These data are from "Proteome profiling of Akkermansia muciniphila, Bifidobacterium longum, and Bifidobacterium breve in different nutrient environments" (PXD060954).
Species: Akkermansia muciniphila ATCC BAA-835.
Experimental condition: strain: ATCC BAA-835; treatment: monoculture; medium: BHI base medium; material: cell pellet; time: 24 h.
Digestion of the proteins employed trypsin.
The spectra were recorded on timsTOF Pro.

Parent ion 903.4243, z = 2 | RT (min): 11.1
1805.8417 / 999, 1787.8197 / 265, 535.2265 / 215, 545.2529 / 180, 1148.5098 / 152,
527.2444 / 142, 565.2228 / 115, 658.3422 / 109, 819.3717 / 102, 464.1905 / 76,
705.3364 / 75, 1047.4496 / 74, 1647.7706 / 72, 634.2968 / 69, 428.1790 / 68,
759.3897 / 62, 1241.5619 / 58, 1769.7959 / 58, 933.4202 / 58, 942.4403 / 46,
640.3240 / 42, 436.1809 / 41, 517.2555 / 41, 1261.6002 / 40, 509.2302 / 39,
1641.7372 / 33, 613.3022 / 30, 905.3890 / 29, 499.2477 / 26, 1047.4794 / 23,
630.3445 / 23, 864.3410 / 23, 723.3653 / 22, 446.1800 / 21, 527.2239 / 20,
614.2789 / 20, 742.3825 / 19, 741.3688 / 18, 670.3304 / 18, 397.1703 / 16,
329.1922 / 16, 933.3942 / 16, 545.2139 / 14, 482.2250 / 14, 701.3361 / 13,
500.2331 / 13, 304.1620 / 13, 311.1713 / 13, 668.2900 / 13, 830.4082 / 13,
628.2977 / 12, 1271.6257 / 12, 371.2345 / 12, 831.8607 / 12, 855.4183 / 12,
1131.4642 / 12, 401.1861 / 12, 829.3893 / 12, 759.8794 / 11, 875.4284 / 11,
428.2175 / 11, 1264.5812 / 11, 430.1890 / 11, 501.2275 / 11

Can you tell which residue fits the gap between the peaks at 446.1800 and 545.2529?
Taking the difference yields 99.0729, in agreement with valine (V), residue mass 99.0684.

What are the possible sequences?
ASEGTVITNNNAVAC(cam)ER (confident)

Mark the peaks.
{"prec+": 1805.8417, "y4+": 535.2265, "b6+": 545.2529, "y10+": 1148.5098, "b6-H2O+": 527.2444, "b7+": 658.3422, "y7+": 819.3717, "y3+": 464.1905, "y6+": 705.3364, "y9+": 1047.4496, "y15+": 1647.7706, "y5+": 634.2968, "b5-H2O+": 428.1790, "b8+": 759.3897, "y8+": 933.4202, "b7-H2O+": 640.3240, "y11+": 1261.6002, "a7+": 630.3445, "b5+": 446.1800, "b8-H2O+": 741.3688, "y2+": 304.1620, "b13+": 1271.6257, "b9-H2O+": 855.4183, "y10-NH3+": 1131.4642, "y14++": 759.8794}

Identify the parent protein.
RNA methyltransferase, TrmA family (Amuc_0850, B2UQE8), residues 208 to 224.

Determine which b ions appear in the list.
b5, b6, b7, b8 and b13.

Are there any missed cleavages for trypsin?
None were missed.

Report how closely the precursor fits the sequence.
The expected m/z is 903.4260, making the error -1.8 ppm.